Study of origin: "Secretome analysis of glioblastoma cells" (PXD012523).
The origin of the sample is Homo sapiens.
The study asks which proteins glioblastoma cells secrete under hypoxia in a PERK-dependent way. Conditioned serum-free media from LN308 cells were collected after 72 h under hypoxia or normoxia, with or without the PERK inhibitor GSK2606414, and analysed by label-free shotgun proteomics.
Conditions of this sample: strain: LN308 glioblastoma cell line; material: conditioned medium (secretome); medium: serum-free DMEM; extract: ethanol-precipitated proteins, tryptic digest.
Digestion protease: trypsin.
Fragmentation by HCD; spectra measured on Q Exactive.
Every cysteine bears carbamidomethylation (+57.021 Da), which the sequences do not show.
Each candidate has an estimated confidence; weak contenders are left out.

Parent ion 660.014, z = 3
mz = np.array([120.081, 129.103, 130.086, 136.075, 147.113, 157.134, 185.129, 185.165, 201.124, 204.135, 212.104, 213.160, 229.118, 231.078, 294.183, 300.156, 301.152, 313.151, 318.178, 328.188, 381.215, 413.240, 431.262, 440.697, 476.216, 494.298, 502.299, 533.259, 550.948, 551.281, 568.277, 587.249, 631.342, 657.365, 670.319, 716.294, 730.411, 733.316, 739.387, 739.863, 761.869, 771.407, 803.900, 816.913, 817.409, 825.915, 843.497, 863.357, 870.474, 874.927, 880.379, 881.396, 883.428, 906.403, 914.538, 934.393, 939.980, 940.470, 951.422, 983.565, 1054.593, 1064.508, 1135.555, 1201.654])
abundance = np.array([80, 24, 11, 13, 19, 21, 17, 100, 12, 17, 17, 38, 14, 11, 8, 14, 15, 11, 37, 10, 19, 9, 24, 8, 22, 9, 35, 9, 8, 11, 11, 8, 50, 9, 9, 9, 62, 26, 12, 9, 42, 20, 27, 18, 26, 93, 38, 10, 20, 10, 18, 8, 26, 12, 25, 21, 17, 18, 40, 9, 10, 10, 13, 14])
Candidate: no reliable match
Neutral mass: 1977.020 Da